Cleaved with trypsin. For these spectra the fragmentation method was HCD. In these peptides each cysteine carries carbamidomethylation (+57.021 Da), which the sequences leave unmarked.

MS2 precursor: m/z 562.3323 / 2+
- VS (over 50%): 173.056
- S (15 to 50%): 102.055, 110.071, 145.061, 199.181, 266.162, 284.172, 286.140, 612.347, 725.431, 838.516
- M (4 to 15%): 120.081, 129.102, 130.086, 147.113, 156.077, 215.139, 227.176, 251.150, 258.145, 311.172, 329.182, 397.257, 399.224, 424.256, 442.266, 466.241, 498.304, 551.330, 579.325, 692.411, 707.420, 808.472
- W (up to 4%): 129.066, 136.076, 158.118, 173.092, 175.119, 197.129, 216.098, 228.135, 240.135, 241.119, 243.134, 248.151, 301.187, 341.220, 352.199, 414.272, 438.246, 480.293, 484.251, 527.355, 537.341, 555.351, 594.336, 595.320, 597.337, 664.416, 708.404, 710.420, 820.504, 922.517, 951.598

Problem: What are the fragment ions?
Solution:
y1 +K	147.11
y2 +H	284.17
y3 +L	397.26
y4 +T	498.30
y5 +N	612.35
y6 +I	725.43
y7 +L	838.52
y8 +I	951.60
b1 +[+43.0058]-E	173.06
b2 +I	286.14
b3 +L	399.22
y1-H2O	129.10
y1-NH3	130.09
y2-H2O	266.16
y4-H2O	480.29
y5-H2O	594.34
y5-NH3	595.32
y6-H2O	707.42
y6-NH3	708.40
y7-H2O	820.50
a1	145.06
a2	258.15
internal TL-H2O	197.13
internal IL-CO	199.18
internal TL	215.14
internal NT	216.10
internal IL	227.18
internal IN	228.14
internal LH	251.15
internal INT-H2O	311.17
internal INT	329.18
internal LIN	341.22
internal TLH	352.20
internal LINT	442.27
internal NTLH	466.24
imm. E	102.06
imm. H	110.07

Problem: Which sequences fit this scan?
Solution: [+43.0058]-EILINTLHK (prob. 0.90)

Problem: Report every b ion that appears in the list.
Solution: b1, b2 and b3.

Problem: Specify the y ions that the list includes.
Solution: y1, y2, y3, y4, y5, y6, y7 and y8.